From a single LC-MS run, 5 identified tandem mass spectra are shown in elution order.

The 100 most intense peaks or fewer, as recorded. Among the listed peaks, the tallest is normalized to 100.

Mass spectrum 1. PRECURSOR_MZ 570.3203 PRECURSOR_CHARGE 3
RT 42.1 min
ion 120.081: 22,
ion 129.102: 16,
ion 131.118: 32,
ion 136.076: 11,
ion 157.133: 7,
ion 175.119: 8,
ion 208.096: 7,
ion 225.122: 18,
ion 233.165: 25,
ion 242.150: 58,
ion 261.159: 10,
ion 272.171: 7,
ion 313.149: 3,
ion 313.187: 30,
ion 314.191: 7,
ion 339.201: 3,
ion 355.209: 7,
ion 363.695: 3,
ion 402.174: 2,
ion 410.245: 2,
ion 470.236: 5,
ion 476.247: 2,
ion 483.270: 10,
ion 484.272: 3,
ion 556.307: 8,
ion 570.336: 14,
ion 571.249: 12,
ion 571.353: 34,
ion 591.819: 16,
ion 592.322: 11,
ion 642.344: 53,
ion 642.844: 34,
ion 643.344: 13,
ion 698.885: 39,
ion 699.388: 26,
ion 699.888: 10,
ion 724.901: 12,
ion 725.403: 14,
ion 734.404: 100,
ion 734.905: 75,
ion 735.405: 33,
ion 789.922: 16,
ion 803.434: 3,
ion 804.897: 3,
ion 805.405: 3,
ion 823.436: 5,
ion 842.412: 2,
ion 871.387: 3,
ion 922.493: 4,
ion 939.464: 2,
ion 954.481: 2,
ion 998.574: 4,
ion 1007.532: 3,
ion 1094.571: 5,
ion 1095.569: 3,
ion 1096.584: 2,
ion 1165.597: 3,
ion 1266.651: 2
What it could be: {"LQAITASSANLRPNPR": "99%"}
Cleavages seen: 8 of 15
Identified fragments: y1 = 175.119 | y2 = 272.171 | y4 = 483.270 | y10++ = 556.307 | y11++ = 591.819 | y12++ = 642.344 | y13++ = 698.885 | y14++ = 734.404 | b2 = 242.150 | b3 = 313.187 | y9-NH3 = 1007.532 | y10-NH3 = 1094.571 | y11-NH3 = 1165.597 | y12-NH3 = 1266.651 | y14-H2O++ = 725.403 | y15-NH3++ = 789.922 | b2-NH3 = 225.122 | b3 isotope = 314.191 | y4 isotope = 484.272 | y11++ isotope = 592.322 | y12++ isotope = 642.844 | y12++ 2nd isotope = 643.344 | y13++ isotope = 699.388 | y13++ 2nd isotope = 699.888 | y14++ isotope = 734.905 | y14++ 2nd isotope = 735.405 | y10-NH3 isotope = 1095.569

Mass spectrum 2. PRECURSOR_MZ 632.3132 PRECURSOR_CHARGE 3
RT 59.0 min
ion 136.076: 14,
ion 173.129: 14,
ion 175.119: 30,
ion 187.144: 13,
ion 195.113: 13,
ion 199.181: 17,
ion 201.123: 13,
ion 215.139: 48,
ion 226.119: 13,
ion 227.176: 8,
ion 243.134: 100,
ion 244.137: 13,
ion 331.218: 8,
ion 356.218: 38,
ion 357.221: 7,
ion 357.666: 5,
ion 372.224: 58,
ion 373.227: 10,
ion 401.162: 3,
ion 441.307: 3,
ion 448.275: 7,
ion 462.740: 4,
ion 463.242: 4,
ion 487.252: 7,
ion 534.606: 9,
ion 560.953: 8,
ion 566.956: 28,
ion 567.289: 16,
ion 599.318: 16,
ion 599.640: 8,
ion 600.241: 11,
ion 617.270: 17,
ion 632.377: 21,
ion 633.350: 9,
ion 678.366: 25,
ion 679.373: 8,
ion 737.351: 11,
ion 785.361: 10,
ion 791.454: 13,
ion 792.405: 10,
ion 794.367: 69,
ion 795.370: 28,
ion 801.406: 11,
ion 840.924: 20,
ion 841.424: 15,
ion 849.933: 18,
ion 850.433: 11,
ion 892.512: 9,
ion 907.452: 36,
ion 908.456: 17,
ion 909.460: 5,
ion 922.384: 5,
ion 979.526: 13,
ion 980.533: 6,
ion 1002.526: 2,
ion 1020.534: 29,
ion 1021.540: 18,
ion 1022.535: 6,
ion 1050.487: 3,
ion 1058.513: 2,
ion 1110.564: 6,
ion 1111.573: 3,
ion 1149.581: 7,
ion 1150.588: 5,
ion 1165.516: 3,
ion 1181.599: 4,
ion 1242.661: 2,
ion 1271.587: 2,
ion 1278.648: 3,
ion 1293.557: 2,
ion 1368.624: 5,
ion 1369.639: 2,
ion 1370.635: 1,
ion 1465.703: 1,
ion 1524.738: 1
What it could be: {"QMASQAPAMSTLTESTLK": "90%"}
Cleavages seen: 8 of 17
Identified fragments: y4 = 448.275 | y6 = 678.366 | y7 = 791.454 | y8 = 892.512 | y9 = 979.526 | y10 = 1110.564 | y11 = 1181.599 | y12 = 1278.648 | b6 = 617.270 | b8 = 785.361 | b6-NH3 = 600.241 | y6 isotope = 679.373 | y9 isotope = 980.533 | y10 isotope = 1111.573
Probable second peptide in the scan: IELLGSYDPQK, charge 2, m/z 631.84; its peaks: b2 = 243.134 | b3 = 356.218 | y3 = 372.224 | y4 = 487.252 | y7 = 794.367 | y8 = 907.452 | y9 = 1020.534 | y10 = 1149.581

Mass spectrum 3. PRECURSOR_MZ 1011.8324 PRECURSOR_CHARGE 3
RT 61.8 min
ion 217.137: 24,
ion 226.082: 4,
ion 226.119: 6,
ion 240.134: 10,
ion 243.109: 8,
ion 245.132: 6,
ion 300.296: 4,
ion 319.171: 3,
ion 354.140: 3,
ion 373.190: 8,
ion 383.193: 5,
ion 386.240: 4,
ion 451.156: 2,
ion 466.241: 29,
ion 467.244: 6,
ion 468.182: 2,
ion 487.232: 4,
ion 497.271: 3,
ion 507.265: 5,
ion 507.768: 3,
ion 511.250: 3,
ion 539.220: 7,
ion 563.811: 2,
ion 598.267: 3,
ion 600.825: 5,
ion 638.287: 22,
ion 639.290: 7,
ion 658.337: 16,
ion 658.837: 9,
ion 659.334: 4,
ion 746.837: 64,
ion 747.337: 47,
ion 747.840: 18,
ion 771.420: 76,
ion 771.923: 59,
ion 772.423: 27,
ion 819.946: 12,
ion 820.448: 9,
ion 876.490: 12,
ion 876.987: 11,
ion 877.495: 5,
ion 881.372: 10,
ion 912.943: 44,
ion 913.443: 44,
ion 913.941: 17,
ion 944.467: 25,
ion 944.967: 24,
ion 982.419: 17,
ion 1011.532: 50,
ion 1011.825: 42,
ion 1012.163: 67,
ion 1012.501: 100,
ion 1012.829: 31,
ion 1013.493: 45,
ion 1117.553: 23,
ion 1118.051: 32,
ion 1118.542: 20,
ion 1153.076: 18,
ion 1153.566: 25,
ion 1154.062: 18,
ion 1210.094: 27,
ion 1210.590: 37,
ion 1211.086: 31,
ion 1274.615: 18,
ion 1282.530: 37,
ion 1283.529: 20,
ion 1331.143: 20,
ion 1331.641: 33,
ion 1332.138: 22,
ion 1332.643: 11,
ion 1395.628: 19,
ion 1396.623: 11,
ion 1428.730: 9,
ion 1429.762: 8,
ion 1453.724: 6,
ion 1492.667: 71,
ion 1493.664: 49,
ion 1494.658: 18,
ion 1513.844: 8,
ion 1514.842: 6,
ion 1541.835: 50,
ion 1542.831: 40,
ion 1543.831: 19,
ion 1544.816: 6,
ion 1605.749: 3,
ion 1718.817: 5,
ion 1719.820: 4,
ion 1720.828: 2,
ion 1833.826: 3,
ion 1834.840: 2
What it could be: {"KEKEVIMRADDLLPLGDQTQDGDFGSR": "90%"}
Cleavages seen: 12 of 26
Identified fragments: y3 = 319.171 | y4 = 466.241 | y6 = 638.287 | y8 = 881.372 | y9 = 982.419 | y12 = 1282.530 | y14 = 1492.667 | y14++ = 746.837 | y15 = 1605.749 | y16 = 1718.817 | b3 = 386.240 | b10++ = 600.825 | b11++ = 658.337 | b13 = 1541.835 | b13++ = 771.420 | b14++ = 819.946 | b15++ = 876.490 | b2-H2O = 240.134 | b4-H2O = 497.271 | a13 = 1513.844 | int. IM-CO = 217.137 | int. IM = 245.132 | int. PLGD = 383.193 | int. PLGDQ = 511.250 | y4 isotope = 467.244 | y6 isotope = 639.290 | b11++ isotope = 658.837 | b11++ 2nd isotope = 659.334 | y14++ isotope = 747.337 | y14++ 2nd isotope = 747.840 | b13++ isotope = 771.923 | b13++ 2nd isotope = 772.423 | b14++ isotope = 820.448 | b15++ isotope = 876.987 | b15++ 2nd isotope = 877.495 | y12 isotope = 1283.529 | y14 isotope = 1493.664 | y14 2nd isotope = 1494.658 | a13 isotope = 1514.842 | b13 isotope = 1542.831 | b13 2nd isotope = 1543.831 | y16 isotope = 1719.820 | y16 2nd isotope = 1720.828

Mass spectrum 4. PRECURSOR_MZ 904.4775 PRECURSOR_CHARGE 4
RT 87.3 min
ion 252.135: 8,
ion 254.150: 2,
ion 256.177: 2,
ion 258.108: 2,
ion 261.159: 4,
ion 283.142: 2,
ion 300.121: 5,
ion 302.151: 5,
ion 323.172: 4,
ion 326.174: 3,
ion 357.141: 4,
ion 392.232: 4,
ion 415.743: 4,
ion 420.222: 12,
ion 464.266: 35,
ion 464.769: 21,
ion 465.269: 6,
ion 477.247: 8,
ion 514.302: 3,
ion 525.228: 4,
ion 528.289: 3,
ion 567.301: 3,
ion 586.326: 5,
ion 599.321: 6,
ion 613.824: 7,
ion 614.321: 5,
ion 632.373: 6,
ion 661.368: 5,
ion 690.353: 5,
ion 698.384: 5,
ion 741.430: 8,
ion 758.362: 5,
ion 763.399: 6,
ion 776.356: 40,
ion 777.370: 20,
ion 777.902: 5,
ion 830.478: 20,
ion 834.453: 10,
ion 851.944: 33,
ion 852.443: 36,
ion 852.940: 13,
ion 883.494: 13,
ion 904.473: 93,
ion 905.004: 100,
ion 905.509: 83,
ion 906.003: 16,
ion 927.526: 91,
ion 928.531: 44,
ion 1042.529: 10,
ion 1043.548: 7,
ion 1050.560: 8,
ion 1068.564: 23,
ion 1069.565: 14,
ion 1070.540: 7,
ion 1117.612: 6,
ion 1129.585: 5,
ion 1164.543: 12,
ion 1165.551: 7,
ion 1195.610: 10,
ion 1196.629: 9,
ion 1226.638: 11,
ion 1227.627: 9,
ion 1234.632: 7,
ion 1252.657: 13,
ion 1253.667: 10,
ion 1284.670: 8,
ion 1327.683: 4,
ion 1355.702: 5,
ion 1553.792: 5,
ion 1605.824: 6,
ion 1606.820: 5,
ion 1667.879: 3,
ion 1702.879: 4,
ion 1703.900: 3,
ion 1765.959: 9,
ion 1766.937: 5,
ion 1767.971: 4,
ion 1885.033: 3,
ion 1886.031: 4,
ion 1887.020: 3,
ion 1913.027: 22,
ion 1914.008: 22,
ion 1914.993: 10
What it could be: {"VRPVLEGESTPSPGFLVFPPGPAGPSDPPTGLSLSR": "90%"}
Cleavages seen: 12 of 35
Identified fragments: y6 = 632.373 | y8 = 830.478 | y8++ = 415.743 | y9 = 927.526 | y9++ = 464.266 | y11 = 1129.585 | y12 = 1226.638 | y12++ = 613.824 | y17 = 1605.824 | y18 = 1702.879 | y18++ = 851.944 | b2 = 256.177 | b10 = 1068.564 | b12 = 1252.657 | b15 = 1553.792 | b17 = 1765.959 | b18 = 1913.027 | b10-H2O = 1050.560 | b12-H2O = 1234.632 | a18 = 1885.033 | p++++ = 904.473 | int. PPG = 252.135 | int. FL = 261.159 | int. GPAG = 283.142 | int. PSD = 300.121 | int. PGF = 302.151 | int. PGPA = 323.172 | int. GPSD = 357.141 | int. PPGPA = 420.222 | int. PPGPAG = 477.247 | int. PGFLV = 514.302 | int. PAGPSD = 525.228 | int. PSPGFL = 599.321 | int. PGFLVF = 661.368 | y9++ isotope = 464.769 | y9++ 2nd isotope = 465.269 | y12++ isotope = 614.321 | y18++ isotope = 852.443 | y18++ 2nd isotope = 852.940 | y9 isotope = 928.531 | b10 isotope = 1069.565 | b12 isotope = 1253.667 | y17 isotope = 1606.820 | a18 isotope = 1886.031 | a18 2nd isotope = 1887.020

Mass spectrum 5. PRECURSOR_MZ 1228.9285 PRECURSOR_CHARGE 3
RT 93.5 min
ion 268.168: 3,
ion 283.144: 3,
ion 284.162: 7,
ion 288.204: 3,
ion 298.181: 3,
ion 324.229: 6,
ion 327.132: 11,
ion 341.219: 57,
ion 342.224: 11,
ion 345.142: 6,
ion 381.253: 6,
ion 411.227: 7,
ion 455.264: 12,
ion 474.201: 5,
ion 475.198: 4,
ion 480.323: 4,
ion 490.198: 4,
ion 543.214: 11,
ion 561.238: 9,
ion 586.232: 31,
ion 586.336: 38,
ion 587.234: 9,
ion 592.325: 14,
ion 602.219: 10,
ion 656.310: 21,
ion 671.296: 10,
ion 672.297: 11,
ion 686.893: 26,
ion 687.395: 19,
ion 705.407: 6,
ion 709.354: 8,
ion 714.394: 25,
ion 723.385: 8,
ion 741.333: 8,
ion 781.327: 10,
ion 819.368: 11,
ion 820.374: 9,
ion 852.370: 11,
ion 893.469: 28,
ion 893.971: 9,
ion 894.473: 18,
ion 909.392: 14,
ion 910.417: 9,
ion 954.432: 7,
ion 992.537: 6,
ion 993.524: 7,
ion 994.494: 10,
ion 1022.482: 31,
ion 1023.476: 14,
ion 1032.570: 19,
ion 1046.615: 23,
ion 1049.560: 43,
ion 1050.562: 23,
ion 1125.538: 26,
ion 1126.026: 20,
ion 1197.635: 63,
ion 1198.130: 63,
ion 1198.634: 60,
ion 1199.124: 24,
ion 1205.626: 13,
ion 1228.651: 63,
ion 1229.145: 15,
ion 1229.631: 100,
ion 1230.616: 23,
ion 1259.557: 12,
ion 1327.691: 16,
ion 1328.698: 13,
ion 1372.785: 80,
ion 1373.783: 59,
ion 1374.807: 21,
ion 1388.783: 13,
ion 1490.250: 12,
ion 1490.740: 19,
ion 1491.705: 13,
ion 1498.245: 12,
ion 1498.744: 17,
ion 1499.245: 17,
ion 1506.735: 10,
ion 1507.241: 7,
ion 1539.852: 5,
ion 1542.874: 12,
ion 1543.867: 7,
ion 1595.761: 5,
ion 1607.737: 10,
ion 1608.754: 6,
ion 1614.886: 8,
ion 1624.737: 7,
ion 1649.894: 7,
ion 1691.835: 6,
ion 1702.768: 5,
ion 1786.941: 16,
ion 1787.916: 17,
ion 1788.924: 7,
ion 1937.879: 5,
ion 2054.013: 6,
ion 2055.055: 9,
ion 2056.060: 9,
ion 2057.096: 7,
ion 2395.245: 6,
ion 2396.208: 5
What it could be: {"DLM(+15.99)GGSLPNDM(+15.99)QPGPSPESEAGLPLLGVGMIHNPPK": "90%"}
Cleavages seen: 12 of 35
Identified fragments: y3 = 341.219 | y4 = 455.264 | y5 = 592.325 | y6 = 705.407 | y8 = 893.469 | y9 = 992.537 | y10 = 1049.560 | y13 = 1372.785 | y13++ = 686.893 | y15 = 1542.874 | y24++ = 1197.635 | y29++ = 1498.245 | b5 = 490.198 | b7-H2O = 672.297 | int. GLP = 268.168 | int. QPG = 283.144 | int. LPL = 324.229 | int. PND = 327.132 | int. SEAG = 345.142 | int. GLPL = 381.253 | int. PLLGV = 480.323 | y3 isotope = 342.224 | y13++ isotope = 687.395 | y8 isotope = 894.473 | y10 isotope = 1050.562 | y24++ isotope = 1198.130 | y24++ 2nd isotope = 1198.634 | y13 isotope = 1373.783 | y29++ isotope = 1498.744 | y29++ 2nd isotope = 1499.245 | y15 isotope = 1543.867

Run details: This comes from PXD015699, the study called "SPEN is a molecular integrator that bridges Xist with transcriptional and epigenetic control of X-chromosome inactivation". Origin (species): Mus musculus. Experimental condition: material: nuclear extract; extract: GFP-trap immunoprecipitate. enzyme=trypsin. Fragmentation was carried out by HCD, with Q Exactive HF-X as the instrument.